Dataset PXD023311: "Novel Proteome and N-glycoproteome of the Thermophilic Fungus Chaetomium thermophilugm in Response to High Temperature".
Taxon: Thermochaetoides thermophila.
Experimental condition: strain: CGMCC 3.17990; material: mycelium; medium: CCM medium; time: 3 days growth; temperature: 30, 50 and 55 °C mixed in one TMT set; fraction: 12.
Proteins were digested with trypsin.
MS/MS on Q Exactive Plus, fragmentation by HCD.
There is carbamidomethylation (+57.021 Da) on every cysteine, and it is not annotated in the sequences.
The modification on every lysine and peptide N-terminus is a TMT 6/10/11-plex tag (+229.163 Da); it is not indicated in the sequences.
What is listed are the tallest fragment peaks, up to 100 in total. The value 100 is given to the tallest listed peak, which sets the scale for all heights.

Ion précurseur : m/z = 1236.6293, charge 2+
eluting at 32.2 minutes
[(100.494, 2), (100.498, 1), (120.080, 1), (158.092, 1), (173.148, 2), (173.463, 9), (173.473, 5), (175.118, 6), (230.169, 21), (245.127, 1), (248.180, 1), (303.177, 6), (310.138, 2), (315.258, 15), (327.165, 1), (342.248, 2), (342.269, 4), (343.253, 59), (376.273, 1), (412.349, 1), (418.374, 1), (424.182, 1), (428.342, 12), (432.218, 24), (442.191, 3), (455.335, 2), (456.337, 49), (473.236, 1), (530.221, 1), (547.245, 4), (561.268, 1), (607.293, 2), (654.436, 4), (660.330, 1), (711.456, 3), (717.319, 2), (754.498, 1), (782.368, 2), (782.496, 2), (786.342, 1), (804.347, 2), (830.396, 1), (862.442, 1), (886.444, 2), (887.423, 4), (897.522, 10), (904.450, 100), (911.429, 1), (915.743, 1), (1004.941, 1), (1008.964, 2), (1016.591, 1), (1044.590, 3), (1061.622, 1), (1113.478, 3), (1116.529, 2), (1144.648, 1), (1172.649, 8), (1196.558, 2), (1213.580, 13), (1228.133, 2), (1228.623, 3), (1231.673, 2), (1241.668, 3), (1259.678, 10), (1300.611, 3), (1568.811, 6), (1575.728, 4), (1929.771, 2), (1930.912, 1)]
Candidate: LIPTGADFQSPPDPFIDEGAR
Confidence: 99%
Next best: none close
PTMs: only the fixed ones
Molecular formula: C109[13C]4H171N26[15N]O35
Share of listed intensity explained: 87%
Source protein: NADH-ubiquinone oxidoreductase 49 kDa subunit-like protein (CTHT_0057080, G0SCG0)
Protein's organism: Chaetomium thermophilum
Order not shown by the fragments: P3-T4, P12-D13, P14-F15, G19-A20
Ions assigned: F immonium at 120.080; y1-17 at 158.092; y1 at 175.118; tag ion at 230.169; int(PF) at 245.127; y3 at 303.177; int(PPD) at 310.138; a1 at 315.258; int(PTGA) at 327.165; b1 at 343.253; a2 at 428.342; y4 at 432.218; int(PTGAD) at 442.191; b2 at 456.337; int(DPFI) at 473.236; y5-17 at 530.221; y5 at 547.245; y11^2 at 607.293; b4 at 654.436; y6 at 660.330; b5 at 711.456; a6 at 754.498; b6 at 782.496; y8-18 at 886.444; y8-17 at 887.423; b7 at 897.522; y8 at 904.450; y19^2 at 1008.964; a8 at 1016.591; b8 at 1044.590; y10 at 1116.529; a9 at 1144.648; b9 at 1172.649; y11-17 at 1196.558; y11 at 1213.580; b10-18 at 1241.668; b10 at 1259.678; y12 at 1300.611; b13 at 1568.811; y14 at 1575.728